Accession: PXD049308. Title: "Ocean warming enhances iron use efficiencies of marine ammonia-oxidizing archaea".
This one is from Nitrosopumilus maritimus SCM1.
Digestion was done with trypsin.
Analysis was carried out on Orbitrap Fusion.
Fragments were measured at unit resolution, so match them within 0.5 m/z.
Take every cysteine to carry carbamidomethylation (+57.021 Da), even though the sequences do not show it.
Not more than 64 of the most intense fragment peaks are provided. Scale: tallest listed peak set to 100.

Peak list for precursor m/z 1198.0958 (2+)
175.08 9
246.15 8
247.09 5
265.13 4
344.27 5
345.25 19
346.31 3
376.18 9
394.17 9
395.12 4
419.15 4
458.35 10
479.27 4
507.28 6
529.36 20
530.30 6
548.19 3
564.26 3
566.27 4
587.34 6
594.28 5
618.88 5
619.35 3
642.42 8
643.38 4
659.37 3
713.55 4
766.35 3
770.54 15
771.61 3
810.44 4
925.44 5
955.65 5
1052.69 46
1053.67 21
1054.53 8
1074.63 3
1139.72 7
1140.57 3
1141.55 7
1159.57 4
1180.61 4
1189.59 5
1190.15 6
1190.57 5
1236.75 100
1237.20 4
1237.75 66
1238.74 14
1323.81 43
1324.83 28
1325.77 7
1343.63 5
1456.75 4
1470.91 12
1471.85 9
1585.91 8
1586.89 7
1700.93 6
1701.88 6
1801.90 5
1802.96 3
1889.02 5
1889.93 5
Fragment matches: 175.08 = y1, 246.15 = y2, 265.13 = b2, 345.25 = y3, 376.18 = b3-H2O, 394.17 = b3, 458.35 = y4, 479.27 = a4, 507.28 = b4, 529.36 = y5, 530.30 = y5 isotope, 566.27 = a5, 594.28 = b5, 618.88 = y13^2, 642.42 = y6, 643.38 = y6 isotope, 713.55 = y7, 770.54 = y8, 771.61 = y8 isotope, 810.44 = b7, 925.44 = b8, 955.65 = y10, 1052.69 = y11, 1053.67 = y11 isotope, 1139.72 = y12, 1140.57 = y12 isotope, 1141.55 = b10-H2O, 1159.57 = b10, 1236.75 = y13, 1323.81 = y14, 1324.83 = y14 isotope, 1343.63 = b12, 1470.91 = y15, 1471.85 = y15 isotope, 1585.91 = y16, 1586.89 = y16 isotope, 1700.93 = y17, 1701.88 = y17 isotope, 1801.90 = y18, 1802.96 = y18 isotope, 1889.02 = y19, 1889.93 = y19 isotope
Top candidate: YTELSTDDFSPSPGQGAIAIVAR (near certain, 99%)
Elemental formula: C105H163N27O37
Intensity explained: 75%
Bond coverage: 20 of 22
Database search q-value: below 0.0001
Protein: Probable porphobilinogen deaminase (hemC, A9A1A1)
Observed mass: 2394.177 Da
Order not fixed by the main ion series: Y1-T2, G14-Q15